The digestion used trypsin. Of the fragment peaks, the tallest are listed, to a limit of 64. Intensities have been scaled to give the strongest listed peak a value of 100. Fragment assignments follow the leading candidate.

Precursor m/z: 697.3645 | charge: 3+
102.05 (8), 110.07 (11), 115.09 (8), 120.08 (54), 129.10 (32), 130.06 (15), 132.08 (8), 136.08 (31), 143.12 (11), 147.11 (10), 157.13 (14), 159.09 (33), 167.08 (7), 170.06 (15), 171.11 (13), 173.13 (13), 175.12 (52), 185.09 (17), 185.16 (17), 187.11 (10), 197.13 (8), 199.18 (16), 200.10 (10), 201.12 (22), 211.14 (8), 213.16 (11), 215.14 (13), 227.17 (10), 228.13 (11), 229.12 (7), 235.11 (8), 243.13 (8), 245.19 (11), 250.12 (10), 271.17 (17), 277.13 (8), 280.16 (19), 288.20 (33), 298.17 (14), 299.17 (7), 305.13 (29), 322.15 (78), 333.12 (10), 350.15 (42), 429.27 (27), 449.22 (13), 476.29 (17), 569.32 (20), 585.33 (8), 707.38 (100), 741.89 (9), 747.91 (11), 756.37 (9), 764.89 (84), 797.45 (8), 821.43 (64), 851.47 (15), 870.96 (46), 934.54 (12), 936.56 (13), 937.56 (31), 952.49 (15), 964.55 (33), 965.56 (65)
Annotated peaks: 175.12 is y1, 585.33 is y5, 476.29 is y8^2, 569.32 is y10^2, 707.38 is y12^2, 764.89 is y13^2, 821.43 is y14^2, 870.96 is y15^2, 952.49 is y16^2, 350.15 is b2, 449.22 is b3, 934.54 is y8-NH3, 756.37 is y13-NH3^2, 322.15 is a2, 185.16 is internal VL-CO, 201.12 is internal LD-CO, 211.14 is internal PL, 213.16 is internal VL, 229.12 is internal LD, 102.05 is Imm-E, 120.08 is Imm-F, 136.08 is Imm-Y, 159.09 is Imm-W
Possible sequences:
1. WYVLDFEGEPLRPLAQ(deam)R (0.95)
Mods: deamidation on Q16
Calculated monoisotopic mass: 2089.0633 Da
Explained intensity: 54%
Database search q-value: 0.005
Order not fixed by the main ion series: F6-E7, G8-E9, P10-R12, P13-Q16